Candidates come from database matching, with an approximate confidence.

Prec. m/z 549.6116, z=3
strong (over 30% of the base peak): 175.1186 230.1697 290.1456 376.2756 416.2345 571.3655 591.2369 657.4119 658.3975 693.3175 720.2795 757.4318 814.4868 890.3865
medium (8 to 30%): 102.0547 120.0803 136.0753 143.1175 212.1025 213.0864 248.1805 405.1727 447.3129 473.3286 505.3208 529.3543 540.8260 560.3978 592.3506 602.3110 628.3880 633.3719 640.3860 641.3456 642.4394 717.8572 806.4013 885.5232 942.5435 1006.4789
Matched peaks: 175.1186 [y1], 693.3175 [y5], 806.4013 [y6], 1006.4789 [y8], 416.2345 [b2], 641.3456 [b4], 102.0547 [E immonium], 230.1697 [intact tag]
Peptide candidates:
  [+229.1629]-ADPQEAINC[+57.0215]LMR (0.99)
Mods: a TMT 6/10/11-plex tag on the N-terminus and carbamidomethylation on C9; Formula: C65[13C]4H116N19[15N]O22S2; Mass error: +0.6 ppm; Explained intensity: 20%; Precursor neutral mass: 1645.813 Da

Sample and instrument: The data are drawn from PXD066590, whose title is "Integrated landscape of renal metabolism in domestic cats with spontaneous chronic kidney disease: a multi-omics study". Sample organism: Felis catus. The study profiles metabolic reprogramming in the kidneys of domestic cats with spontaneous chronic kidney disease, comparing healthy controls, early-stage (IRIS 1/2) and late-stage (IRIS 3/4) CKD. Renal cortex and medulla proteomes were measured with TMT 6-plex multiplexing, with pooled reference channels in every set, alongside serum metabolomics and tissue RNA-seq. Recorded for this sample: material: kidney cortex. The protein sample was treated with trypsin for digestion. Data were collected on Orbitrap Fusion Lumos.